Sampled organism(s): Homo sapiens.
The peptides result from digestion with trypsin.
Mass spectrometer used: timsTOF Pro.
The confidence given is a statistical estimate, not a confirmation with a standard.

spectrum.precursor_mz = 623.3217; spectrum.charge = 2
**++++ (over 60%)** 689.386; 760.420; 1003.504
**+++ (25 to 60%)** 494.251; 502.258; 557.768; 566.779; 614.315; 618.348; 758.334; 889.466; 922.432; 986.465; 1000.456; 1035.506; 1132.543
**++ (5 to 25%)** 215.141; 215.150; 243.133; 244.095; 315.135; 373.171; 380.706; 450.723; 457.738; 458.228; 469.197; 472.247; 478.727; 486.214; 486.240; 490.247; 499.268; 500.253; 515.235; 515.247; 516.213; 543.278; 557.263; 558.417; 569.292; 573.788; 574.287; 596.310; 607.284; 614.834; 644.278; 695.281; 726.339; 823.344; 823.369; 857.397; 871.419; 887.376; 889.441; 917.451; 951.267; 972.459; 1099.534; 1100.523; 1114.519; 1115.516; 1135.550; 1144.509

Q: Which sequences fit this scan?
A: IENEAAKDEVK
Estimated probability: 0.99

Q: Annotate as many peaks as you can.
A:
- 215.141: a2
- 243.133: b2
- 244.095: internal EN
- 373.171: internal KDE
- 380.706: y7++
- 458.228: a4
- 469.197: b4-NH3
- 472.247: y4-H2O
- 486.214: b4
- 490.247: y4
- 502.258: y9++
- 557.263: b5
- 557.768: y10-H2O++
- 566.779: y10++
- 614.315: p-H2O++
- 618.348: y5
- 689.386: y6
- 760.420: y7
- 871.419: b8
- 889.466: y8
- 972.459: a9
- 986.465: y9-NH3
- 1000.456: b9
- 1003.504: y9
- 1099.534: b10
- 1114.519: y10-H2O
- 1115.516: y10-NH3
- 1132.543: y10

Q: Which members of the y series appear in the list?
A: y4, y5, y6, y7, y8, y9 and y10.

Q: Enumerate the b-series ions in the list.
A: b2, b4, b5, b8, b9 and b10.

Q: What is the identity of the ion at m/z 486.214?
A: Identity of m/z 486.214: b4 - the first 4 residues (IENE), charge 1+.